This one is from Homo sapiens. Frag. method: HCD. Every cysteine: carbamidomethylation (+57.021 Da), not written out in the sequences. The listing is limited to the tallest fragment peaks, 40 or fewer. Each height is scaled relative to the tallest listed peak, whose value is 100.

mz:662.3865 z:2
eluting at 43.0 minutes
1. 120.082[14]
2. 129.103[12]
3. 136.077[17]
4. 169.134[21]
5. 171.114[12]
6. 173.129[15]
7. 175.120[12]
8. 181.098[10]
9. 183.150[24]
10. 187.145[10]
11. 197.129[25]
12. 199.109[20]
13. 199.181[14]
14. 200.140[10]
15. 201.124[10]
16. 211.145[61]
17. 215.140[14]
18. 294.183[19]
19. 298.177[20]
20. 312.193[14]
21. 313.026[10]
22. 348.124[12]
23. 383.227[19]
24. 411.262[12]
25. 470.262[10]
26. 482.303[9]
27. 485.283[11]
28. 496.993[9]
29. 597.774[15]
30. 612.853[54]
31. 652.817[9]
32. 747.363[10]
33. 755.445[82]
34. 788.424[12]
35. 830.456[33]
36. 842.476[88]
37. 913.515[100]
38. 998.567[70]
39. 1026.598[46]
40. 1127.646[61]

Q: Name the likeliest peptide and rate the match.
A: VPTLASPLEQLR
Conf.: 99%

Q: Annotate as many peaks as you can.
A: 169.13 (a2); 171.11 (internal PT-CO); 175.12 (y1); 181.10 (internal PT-H2O); 183.15 (internal PL-CO); 187.15 (internal TL-CO); 197.13 (b2); 199.11 (internal PT); 211.15 (internal PL); 215.14 (internal TL); 294.18 (internal PTL-H2O); 298.18 (b3); 312.19 (internal PTL); 411.26 (b4); 470.26 (internal PTLAS); 482.30 (b5); 612.85 (y11^2+); 755.45 (y6); 842.48 (y7); 913.52 (y8); 1026.60 (y9); 1127.65 (y10)

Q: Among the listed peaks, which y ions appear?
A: y1, y6, y7, y8, y9, y10 and y11.